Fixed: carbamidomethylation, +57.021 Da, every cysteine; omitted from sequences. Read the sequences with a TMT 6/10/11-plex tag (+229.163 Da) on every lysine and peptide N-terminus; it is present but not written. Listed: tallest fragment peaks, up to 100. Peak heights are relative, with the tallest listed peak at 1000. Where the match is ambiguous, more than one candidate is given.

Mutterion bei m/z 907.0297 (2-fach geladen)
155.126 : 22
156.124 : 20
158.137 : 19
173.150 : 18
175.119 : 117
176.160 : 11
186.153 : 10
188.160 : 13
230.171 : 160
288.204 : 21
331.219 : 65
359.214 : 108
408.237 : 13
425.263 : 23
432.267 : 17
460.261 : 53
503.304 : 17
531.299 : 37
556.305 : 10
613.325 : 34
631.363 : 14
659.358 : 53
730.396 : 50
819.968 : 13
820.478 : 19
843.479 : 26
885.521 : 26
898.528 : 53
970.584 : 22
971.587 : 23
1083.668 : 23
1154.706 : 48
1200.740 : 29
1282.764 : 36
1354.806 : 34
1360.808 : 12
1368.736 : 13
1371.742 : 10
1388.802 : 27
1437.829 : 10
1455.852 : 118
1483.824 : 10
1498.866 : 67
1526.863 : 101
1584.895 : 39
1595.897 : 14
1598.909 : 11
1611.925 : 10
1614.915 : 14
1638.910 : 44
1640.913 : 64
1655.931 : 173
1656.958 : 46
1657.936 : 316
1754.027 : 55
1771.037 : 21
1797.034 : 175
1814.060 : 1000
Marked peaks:
175.119 → y1
288.204 → y2
425.263 → y3
556.305 → y4
613.325 → y5
970.584 → y6
1083.668 → y7
1154.706 → y8
1282.764 → y9
359.214 → b1
460.261 → b2
531.299 → b3
659.358 → b4
730.396 → b5
843.479 → b6
1200.740 → b7
1388.802 → b9
819.968 → b11^2
408.237 → y3-NH3
1437.829 → y11-NH3
331.219 → a1
432.267 → a2
503.304 → a3
631.363 → a4
1360.808 → a9
230.171 → tag ion
971.587 → y6 M+1
First choice: ETAQAIKGMHIR - confident, 99%
Molecular formula: C73[13C]8H139N21[15N]2O21S | Monoisotopic mass: 1812.0446 Da | Precursor error: +0.2 ppm | Cleavages seen: 11 of 11 | Protein's organism: Homo sapiens | Measured neutral mass: 1812.045 Da | Stretches of unproven order: none

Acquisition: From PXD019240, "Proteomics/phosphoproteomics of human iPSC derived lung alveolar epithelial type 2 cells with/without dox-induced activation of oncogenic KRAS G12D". Organism of origin: Homo sapiens. The sample was digested using trypsin. Data acquired on Q Exactive HF-X. These are deconvoluted peaks, so an ion of higher charge, the precursor included, can appear at its 1+ m/z.